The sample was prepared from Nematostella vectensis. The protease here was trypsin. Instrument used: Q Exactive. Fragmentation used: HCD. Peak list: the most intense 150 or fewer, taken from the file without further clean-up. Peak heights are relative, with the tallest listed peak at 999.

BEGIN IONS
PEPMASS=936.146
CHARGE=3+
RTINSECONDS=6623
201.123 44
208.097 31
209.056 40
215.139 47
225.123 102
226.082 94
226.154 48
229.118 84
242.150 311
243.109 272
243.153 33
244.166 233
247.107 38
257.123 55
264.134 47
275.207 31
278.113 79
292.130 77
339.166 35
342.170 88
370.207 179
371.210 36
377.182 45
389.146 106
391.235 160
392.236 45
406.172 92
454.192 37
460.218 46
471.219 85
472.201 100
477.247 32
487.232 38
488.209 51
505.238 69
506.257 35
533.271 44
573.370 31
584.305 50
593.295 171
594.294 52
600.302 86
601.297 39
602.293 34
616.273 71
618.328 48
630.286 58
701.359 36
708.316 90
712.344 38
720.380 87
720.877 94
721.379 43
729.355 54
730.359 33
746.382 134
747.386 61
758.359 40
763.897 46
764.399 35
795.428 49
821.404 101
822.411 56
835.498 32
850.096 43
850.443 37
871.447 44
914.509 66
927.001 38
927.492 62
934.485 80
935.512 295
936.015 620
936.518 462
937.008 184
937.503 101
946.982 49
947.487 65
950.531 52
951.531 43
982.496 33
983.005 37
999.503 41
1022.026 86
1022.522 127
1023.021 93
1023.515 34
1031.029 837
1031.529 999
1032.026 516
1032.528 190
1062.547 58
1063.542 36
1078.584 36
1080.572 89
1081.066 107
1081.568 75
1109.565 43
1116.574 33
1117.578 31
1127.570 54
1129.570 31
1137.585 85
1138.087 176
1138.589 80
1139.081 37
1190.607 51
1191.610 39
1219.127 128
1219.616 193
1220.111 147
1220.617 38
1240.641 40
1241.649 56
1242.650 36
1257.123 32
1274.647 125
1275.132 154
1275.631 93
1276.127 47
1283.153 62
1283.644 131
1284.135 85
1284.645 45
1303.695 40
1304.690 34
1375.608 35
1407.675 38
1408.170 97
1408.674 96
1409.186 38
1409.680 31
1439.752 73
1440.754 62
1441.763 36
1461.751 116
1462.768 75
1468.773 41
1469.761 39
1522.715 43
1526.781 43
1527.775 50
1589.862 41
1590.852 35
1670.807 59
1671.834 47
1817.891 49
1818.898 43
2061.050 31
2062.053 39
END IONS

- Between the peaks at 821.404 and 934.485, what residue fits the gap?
  The two peaks differ by 113.081; this matches leucine or isoleucine (L/I), residue mass 113.084.

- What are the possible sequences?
  LQQYNVPASTDKGTLQQLLDSDFPK, confident, 99%

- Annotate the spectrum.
  201.123 [int LD-CO] | 215.139 [int TL] | 225.123 [b2-NH3] | 226.154 [y2-H2O] | 229.118 [int LD] | 242.150 [b2] | 243.153 [b2 13C] | 244.166 [y2] | 257.123 [int QQ] | 264.134 [int QY-CO] | 278.113 [int YN] | 292.130 [int QY] | 370.207 [b3] | 371.210 [b3 13C] | 377.182 [int YNV] | 391.235 [y3] | 392.236 [y3 13C] | 406.172 [int QYN] | 472.201 [int PASTD] | 505.238 [int QYNV] | 506.257 [y4] | 533.271 [b4] | 593.295 [y5] | 594.294 [y5 13C] | 600.302 [int PASTDK] | 630.286 [b5-NH3] | 708.316 [y6] | 729.355 [b6-NH3] | 730.359 [b6-NH3 13C] | 746.382 [b6] | 747.386 [b6 13C] | 795.428 [y14 2+] | 821.404 [y7] | 822.411 [y7 13C] | 934.485 [y8] | 946.982 [y17 2+] | 947.487 [y17 2+ 13C] | 982.496 [y18 2+] | 983.005 [y18 2+ 13C] | 1022.026 [y19-H2O 2+] | 1022.522 [y19-NH3 2+] | 1023.021 [y19-NH3 2+ 13C] | 1023.515 [y19-NH3 2+ 13C2] | 1031.029 [y19 2+] | 1031.529 [y19 2+ 13C] | 1032.026 [y19 2+ 13C2] | 1032.528 [y19 2+ 13C3] | 1062.547 [y9] | 1063.542 [y9 13C] | 1080.572 [y20 2+] | 1081.066 [y20 2+ 13C] | 1081.568 [y20 2+ 13C2] | 1137.585 [y21 2+] | 1138.087 [y21 2+ 13C] | 1138.589 [y21 2+ 13C2] | 1139.081 [y21 2+ 13C3] | 1190.607 [y10] | 1191.610 [y10 13C] | 1219.127 [y22 2+] | 1274.647 [y23-NH3 2+] | 1283.153 [y23 2+] | 1283.644 [y23 2+ 13C] | 1284.135 [y23 2+ 13C2] | 1284.645 [y23 2+ 13C3] | 1303.695 [y11] | 1304.690 [y11 13C] | 1461.751 [y13] | 1589.862 [y14] | 2061.050 [y19] | 2062.053 [y19 13C]

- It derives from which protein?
  Uncharacterized protein (NEMVEDRAFT_v1g242082, A7S0Z4), residues 268 to 292.

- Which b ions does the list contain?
  b2, b3, b4 and b6.

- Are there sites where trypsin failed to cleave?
  1 in total, after K12.

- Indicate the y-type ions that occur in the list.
  y2, y3, y4, y5, y6, y7, y8, y9, y10, y11, y13, y14, y17, y18, y19, y20, y21, y22 and y23.